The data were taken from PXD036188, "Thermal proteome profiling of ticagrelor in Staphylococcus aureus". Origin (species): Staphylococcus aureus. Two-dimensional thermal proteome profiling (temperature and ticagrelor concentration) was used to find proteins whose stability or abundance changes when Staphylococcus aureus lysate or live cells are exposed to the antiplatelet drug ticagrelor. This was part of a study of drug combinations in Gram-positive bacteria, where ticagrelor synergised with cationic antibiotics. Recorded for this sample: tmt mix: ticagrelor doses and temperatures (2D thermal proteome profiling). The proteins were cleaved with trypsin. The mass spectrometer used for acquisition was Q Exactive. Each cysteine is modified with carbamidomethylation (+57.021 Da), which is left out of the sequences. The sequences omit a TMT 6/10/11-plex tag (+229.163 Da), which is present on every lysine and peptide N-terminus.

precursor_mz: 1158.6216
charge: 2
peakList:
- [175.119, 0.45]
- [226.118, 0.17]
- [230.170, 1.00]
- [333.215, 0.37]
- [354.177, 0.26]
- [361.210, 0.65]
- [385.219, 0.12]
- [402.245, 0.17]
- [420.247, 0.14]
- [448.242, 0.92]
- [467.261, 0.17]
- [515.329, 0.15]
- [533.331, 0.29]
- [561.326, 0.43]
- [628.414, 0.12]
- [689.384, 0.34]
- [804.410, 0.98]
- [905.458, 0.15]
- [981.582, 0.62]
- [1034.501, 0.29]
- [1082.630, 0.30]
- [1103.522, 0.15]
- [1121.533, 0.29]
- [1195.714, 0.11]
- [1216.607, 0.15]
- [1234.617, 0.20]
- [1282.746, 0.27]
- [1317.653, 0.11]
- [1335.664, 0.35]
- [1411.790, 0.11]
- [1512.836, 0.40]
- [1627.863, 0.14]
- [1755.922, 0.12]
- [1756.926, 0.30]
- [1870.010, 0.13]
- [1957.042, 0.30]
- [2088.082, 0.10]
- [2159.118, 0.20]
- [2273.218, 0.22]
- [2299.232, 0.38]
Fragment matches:
m/z 175.119: y1
m/z 226.118: PQ internal
m/z 230.170: tag ion
m/z 333.215: a1
m/z 354.177: PQQ internal
m/z 361.210: b1
m/z 385.219: y3-17
m/z 402.245: y3
m/z 420.247: a2
m/z 448.242: b2
m/z 467.261: PQQL internal
m/z 515.329: y4
m/z 533.331: a3
m/z 561.326: b3
m/z 628.414: y5
m/z 689.384: b4
m/z 804.410: b5
m/z 905.458: b6
m/z 981.582: y8
m/z 1034.501: b7
m/z 1082.630: y9
m/z 1103.522: b8-18
m/z 1121.533: b8
m/z 1195.714: y10
m/z 1216.607: b9-18
m/z 1234.617: b9
m/z 1282.746: y11
m/z 1317.653: b10-18
m/z 1335.664: b10
m/z 1411.790: y12
m/z 1512.836: y13
m/z 1627.863: y14
m/z 1755.922: y15
Likeliest peptide: MSIQDTESITPQQLINIR [secure, 99%]
Mass error: -3.1 ppm
Matched intensity: 87%
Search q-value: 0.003
From protein: DNA-directed RNA polymerase subunit beta (rpoB, Q932F8)
Protein positions: 434-451
Protein's organism: Staphylococcus aureus
Precursor neutral mass: 2315.229 Da